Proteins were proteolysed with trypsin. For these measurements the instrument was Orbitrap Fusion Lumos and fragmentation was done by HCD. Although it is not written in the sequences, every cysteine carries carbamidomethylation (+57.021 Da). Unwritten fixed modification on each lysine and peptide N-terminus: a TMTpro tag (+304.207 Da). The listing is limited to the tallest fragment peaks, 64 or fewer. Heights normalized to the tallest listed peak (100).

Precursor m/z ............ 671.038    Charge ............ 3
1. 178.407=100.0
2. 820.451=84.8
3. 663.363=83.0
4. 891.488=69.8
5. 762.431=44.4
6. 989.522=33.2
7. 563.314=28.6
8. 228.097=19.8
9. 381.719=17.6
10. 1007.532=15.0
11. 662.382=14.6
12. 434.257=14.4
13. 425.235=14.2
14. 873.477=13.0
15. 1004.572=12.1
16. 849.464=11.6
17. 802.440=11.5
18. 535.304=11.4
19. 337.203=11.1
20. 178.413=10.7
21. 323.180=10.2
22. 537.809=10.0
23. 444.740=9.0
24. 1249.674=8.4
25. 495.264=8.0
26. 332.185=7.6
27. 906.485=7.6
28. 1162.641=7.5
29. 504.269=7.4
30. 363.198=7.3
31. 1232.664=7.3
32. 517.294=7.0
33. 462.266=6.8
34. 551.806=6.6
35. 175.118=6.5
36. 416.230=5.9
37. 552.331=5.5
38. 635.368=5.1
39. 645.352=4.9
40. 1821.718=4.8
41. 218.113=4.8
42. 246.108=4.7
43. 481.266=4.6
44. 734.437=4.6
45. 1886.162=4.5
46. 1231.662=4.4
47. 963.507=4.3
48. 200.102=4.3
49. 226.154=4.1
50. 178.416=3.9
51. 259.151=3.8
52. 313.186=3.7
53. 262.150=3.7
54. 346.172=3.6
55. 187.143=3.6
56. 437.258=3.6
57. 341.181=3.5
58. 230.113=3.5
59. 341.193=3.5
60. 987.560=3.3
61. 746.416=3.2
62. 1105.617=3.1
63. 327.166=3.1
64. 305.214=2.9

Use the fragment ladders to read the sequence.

Precursor record: m/z 671.038 | charge 3+ | neutral mass 2010.092 Da.

Beginning at water plus a proton (19.018), read the y ions from the C-terminus:
y1 175.118: +156.100 = R
y2 262.150: +87.032 = S
y3 363.198: +101.048 = T
y4 462.266: +99.068 = V
y5 563.314: +101.048 = T
y6 662.382: +99.068 = V
y8 820.451: +158.069 = a mass that would fit A + S, or G + T
y9 891.488: +71.037 = A
y10 1004.572: +113.084 = L/I
y11 1105.617: +101.045 = T
y12 1162.641: +57.024 = G
y13 1249.674: +87.033 = S
Subtracting the last y ion from MH+: 761.43 = a gap, left open

b ladder, starting at 1.007 for a proton, read from the N-terminus:
b1 434.257: +433.250 = E with the terminal +304.21
b2 535.304: +101.047 = T
b3 663.363: +128.059 = Q
b4 762.431: +99.068 = V
b5 849.464: +87.033 = S
b6 906.485: +57.021 = G
b7 1007.532: +101.047 = T

That gives ETQVSGTLA{158.069}VTVTSR; these steps do not settle the rest. Any L could be I.

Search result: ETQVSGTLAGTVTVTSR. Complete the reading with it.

Gap 158.069 -> GT (158.069)
The whole peptide comes to 2010.092 Da, against 2010.092 measured.

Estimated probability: 99%
What each peak is:
mz,ion
175.118,y1
262.150,y2
363.198,y3
462.266,y4
563.314,y5
662.382,y6
820.451,y8
891.488,y9
1004.572,y10
1105.617,y11
1162.641,y12
1249.674,y13
434.257,b1
535.304,b2
663.363,b3
762.431,b4
849.464,b5
906.485,b6
1007.532,b7
346.172,y3-NH3
323.180,y6-NH3++
802.440,y8-H2O
873.477,y9-H2O
517.294,b2-H2O
645.352,b3-H2O
989.522,b7-H2O
635.368,a3
734.437,a4
228.097,int SGT-H2O
230.113,int TQ
246.108,int SGT
305.214,whole tag